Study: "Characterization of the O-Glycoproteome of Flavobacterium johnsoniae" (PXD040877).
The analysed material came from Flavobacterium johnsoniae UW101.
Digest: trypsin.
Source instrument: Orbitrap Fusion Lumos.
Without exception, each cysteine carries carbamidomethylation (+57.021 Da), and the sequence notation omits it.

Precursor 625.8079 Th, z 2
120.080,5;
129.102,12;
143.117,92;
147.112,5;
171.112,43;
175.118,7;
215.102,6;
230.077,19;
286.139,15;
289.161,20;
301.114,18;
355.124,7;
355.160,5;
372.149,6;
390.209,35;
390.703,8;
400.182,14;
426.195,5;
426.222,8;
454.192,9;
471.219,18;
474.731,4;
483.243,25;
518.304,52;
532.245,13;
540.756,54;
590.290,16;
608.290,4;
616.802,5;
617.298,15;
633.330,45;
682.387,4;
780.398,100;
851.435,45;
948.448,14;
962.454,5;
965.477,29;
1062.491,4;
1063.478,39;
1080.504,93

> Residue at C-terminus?
R, that is, arginine.

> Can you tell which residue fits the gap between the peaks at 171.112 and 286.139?
The spacing of 115.027 matches aspartate (D), whose residue mass is 115.027.

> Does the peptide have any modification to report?
Modifications to report: none.

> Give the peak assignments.
120.080 imm F; 143.117 a2; 171.112 b2; 175.118 y1; 215.102 int. VD; 230.077 int. DN; 286.139 b3; 289.161 y3; 301.114 int. DNA; 390.209 y4; 390.703 y7 2+; 400.182 b4; 426.222 y8 2+; 454.192 b5-NH3; 471.219 b5; 474.731 y9-NH3 2+; 483.243 y9 2+; 518.304 y5; 532.245 y10-NH3 2+; 540.756 y10 2+; 590.290 y11 2+; 616.802 precursor-H2O 2+; 617.298 precursor-NH3 2+; 633.330 y6; 780.398 y7; 851.435 y8; 948.448 y9-NH3; 962.454 b9; 965.477 y9; 1062.491 y10-H2O; 1063.478 y10-NH3; 1080.504 y10

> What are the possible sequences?
AVDNAFDKTGGR
Estimated probability: 99%
Competing matches: n/a

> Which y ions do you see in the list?
y1, y3, y4, y5, y6, y7, y8, y9, y10 and y11.

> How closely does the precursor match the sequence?
The calculated m/z equals 625.8098; accordingly, the error equals -3.1 ppm.